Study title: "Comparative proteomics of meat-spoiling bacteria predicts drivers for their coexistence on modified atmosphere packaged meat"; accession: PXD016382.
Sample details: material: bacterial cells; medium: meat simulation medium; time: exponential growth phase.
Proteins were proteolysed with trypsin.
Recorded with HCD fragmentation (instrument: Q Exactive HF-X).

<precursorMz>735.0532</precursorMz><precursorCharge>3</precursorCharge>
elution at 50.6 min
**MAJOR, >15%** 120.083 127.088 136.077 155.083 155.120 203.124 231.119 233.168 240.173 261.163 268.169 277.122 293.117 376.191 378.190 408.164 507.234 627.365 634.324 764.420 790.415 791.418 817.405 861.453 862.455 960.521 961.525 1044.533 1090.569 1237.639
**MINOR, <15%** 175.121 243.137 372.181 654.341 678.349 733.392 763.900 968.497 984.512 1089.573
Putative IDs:
* GPIFSIETQSVNLYNGHQAK | 90%
Elemental formula: C98H151N27O31 | Intensity explained: 21% | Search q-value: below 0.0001 | Observed mass: 2202.138 Da
Labelled peaks: imm. F 120.083, a2+ 127.088, imm. Y 136.077, b2+ 155.083, a3+ 240.173, b3+ 268.169, y6+ 654.341, y7+ 817.405, y17++ 968.497, y9+ 1044.533
Apparently also in the isolation window: VMFEVAGVSEATAR (2+), giving y1+ 175.121, b2+ 231.119, b3+ 378.190, b4+ 507.234, y6+ 634.324, y7+ 733.392, y8+ 790.415, y9+ 861.453, y10+ 960.521, y11+ 1089.573